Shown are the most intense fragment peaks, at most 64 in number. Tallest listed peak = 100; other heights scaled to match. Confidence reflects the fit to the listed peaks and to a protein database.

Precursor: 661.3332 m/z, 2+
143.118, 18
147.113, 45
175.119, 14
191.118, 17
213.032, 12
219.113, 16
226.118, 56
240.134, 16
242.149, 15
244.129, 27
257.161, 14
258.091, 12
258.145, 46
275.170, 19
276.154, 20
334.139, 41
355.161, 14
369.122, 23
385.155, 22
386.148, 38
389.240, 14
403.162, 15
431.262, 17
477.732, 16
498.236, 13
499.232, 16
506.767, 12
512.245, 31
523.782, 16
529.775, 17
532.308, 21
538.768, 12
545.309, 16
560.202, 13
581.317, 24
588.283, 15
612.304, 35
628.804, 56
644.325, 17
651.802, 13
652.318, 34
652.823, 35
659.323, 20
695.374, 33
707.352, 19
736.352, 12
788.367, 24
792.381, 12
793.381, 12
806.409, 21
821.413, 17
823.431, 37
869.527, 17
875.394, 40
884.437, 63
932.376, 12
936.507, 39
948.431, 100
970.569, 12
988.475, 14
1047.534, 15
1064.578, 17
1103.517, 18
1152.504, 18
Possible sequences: {"C[Carbamidomethyl]PQLQYTGVQK": "99%"}
Modifications: carbamidomethylation on C1 | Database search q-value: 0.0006 | Protein's organism: Bos taurus
Fragment annotation: y1 (147.113); y2 (275.170); y4 (431.262); y5 (532.308); y6 (695.374); y7 (823.431); y8 (936.507); y9 (1064.578); y10++ (581.317); b2 (258.091); b3 (386.148); b4 (499.232); b8 (948.431); y2-H2O (257.161); y2-NH3 (258.145); y7-NH3 (806.409); y9-NH3 (1047.534); y9-H2O++ (523.782); b3-NH3 (369.122); parent-H2O++ (652.318); parent-NH3++ (652.823); int. PQ (226.118); int. QL (242.149)

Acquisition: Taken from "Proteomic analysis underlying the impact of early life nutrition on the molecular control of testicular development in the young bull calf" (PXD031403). The sample material stems from Bos taurus. Digestion: trypsin. MS2 spectra: HCD, acquired on Q Exactive.